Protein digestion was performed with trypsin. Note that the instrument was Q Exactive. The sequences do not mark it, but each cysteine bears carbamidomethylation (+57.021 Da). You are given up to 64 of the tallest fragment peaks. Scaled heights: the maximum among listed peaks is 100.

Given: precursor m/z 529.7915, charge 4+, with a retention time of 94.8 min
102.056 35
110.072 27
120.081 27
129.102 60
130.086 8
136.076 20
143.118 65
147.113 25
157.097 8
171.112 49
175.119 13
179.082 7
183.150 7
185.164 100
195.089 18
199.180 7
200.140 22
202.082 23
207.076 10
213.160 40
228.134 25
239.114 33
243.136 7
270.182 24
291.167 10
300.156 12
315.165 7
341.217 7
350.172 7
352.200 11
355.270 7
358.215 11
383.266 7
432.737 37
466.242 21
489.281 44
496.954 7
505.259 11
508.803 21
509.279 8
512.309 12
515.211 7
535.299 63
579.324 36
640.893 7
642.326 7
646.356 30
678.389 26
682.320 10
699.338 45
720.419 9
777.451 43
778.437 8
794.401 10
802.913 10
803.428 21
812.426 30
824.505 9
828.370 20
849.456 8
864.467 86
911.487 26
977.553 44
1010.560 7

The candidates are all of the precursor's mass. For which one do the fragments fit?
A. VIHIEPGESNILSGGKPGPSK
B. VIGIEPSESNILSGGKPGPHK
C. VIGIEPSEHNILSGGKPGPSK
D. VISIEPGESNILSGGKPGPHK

It's B: VIGIEPSESNILSGGKPGPHK.

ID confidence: 99%
Interpreted peaks: {"a2": 185.16, "y9": 864.47, "int IG-CO": 143.12, "y5": 535.30, "y1-H2O": 129.10, "int IG": 171.11, "y10++": 489.28, "y10": 977.55, "b2": 213.16, "y9++": 432.74, "imm. E": 102.06, "y13++": 646.36, "imm. H": 110.07, "b7-H2O": 678.39, "y1": 147.11, "int NI": 228.13, "b3": 270.18, "int SN": 202.08, "int NI-CO": 200.14, "b5": 512.31, "int GIE": 300.16, "y7-NH3++": 352.20, "y16-NH3++": 794.40, "y7": 720.42, "y1-NH3": 130.09, "int PSESN": 515.21, "int NIL": 341.22, "int IE": 243.14, "int SNI": 315.17, "b4": 383.27, "a4": 355.27}